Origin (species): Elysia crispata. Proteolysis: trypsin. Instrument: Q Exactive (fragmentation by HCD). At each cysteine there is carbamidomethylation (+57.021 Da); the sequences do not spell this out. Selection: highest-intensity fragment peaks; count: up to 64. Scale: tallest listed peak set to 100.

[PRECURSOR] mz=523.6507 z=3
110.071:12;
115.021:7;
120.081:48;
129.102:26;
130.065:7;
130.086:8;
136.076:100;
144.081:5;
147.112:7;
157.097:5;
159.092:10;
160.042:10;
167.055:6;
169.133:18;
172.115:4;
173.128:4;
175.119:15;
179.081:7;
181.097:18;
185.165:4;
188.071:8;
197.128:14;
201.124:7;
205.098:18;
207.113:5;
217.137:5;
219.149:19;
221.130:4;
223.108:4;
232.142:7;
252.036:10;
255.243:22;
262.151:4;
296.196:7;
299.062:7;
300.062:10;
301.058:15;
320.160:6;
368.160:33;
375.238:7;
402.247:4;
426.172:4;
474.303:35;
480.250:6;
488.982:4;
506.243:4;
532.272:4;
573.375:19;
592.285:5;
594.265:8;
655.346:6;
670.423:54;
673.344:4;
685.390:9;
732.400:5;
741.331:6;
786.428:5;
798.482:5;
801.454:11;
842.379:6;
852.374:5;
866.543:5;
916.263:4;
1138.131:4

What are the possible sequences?
SNKELLLTPVVISR
Posterior probability: 99%

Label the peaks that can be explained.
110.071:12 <?>;
115.021:7 <?>;
120.081:48 <?>;
129.102:26 <?>;
130.065:7 <?>;
130.086:8 <?>;
136.076:100 <?>;
144.081:5 <?>;
147.112:7 <?>;
157.097:5 <?>;
159.092:10 <?>;
160.042:10 <?>;
167.055:6 <?>;
169.133:18 <?>;
172.115:4 <?>;
173.128:4 <?>;
175.119:15 <y1>;
179.081:7 <?>;
181.097:18 <?>;
185.165:4 <?>;
188.071:8 <?>;
197.128:14 <?>;
201.124:7 <?>;
205.098:18 <?>;
207.113:5 <?>;
217.137:5 <?>;
219.149:19 <?>;
221.130:4 <?>;
223.108:4 <?>;
232.142:7 <?>;
252.036:10 <?>;
255.243:22 <?>;
262.151:4 <y2>;
296.196:7 <int(PVV)>;
299.062:7 <?>;
300.062:10 <?>;
301.058:15 <?>;
320.160:6 <?>;
368.160:33 <?>;
375.238:7 <y3>;
402.247:4 <?>;
426.172:4 <?>;
474.303:35 <y4>;
480.250:6 <?>;
488.982:4 <?>;
506.243:4 <?>;
532.272:4 <?>;
573.375:19 <y5>;
592.285:5 <?>;
594.265:8 <?>;
655.346:6 <?>;
670.423:54 <y6>;
673.344:4 <?>;
685.390:9 <b6>;
732.400:5 <?>;
741.331:6 <?>;
786.428:5 <?>;
798.482:5 <b7>;
801.454:11 <?>;
842.379:6 <?>;
852.374:5 <?>;
866.543:5 <y8-H2O>;
916.263:4 <?>;
1138.131:4 <?>

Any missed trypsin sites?
1 skipped, after K3.